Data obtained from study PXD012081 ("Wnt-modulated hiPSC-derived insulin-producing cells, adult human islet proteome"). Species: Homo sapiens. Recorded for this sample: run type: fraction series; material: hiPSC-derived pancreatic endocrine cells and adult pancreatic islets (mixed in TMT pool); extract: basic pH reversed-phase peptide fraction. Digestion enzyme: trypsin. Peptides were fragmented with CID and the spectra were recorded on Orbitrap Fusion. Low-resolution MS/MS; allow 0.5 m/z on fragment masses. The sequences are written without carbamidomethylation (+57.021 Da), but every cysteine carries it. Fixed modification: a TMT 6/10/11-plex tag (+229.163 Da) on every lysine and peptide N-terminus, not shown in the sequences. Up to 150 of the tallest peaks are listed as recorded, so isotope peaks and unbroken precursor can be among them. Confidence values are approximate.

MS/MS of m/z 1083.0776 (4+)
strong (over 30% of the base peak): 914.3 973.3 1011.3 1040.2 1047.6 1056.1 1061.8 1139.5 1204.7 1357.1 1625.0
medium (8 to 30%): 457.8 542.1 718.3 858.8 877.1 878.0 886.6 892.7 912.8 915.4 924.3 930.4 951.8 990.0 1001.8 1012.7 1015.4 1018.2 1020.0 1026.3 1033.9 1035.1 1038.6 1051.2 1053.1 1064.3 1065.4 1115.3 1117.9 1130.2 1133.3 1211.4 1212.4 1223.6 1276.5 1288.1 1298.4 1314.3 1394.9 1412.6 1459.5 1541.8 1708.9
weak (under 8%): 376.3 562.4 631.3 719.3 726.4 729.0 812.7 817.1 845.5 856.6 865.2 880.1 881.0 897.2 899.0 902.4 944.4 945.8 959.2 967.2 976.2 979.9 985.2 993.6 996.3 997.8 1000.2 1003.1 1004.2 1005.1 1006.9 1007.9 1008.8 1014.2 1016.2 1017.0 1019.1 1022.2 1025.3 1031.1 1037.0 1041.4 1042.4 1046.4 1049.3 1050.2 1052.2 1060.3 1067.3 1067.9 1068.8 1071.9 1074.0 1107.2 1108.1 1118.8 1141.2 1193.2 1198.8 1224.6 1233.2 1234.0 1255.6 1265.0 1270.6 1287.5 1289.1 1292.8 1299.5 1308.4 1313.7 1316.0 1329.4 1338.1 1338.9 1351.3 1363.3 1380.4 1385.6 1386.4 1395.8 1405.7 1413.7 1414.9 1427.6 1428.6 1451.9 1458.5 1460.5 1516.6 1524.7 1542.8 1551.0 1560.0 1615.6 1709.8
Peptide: RVEIQM(+15.99)PKPAEAPTAPSPAQTLENSEPAPVSQLQSR
Reliability: near certain
Modified residues: oxidation on M6; Calculated monoisotopic mass: 4328.2840 Da; Bond coverage: 17 of 35; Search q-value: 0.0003; Residues whose order the peaks leave open: R1-A10, E11-A12, T14-A15, P16-S17, P18-A19, E26-A28, P29-V30, Q32-L33, S35-R36
Peak annotations: b28+++ or b17++ 1139.5 | b10 1625.0 | b24+++ 1011.3 | y23++ 1204.7 | b23+++ 973.3 | b25+++ 1040.2 | y8 914.3 | b15++ 1047.6 | b34+++ 1357.1 | y6 718.3 | b21+++ 892.7 | b33+++ 1314.3 | b23++ 1459.5 | y10-NH3 1065.4 | b32+++ or y34-H2O+++ 1276.5 | y8 M+1 915.4 | b22++ 1394.9 | b20++ 1288.1 | y12 1298.4 | b12++ 912.8 | y11 1211.4 | b22+++ 930.4 | b20+++ 858.8 | y11 M+1 1212.4 | y19++ 1026.3 | y8++ 457.8 | y13 1412.6 | b19++ 1223.6 | b28++ 1708.9 | y14 1541.8 | y6 M+1 719.3 | y13 M+1 1413.7 | y12 M+1 1299.5 | y5 631.3 | y14 M+1 1542.8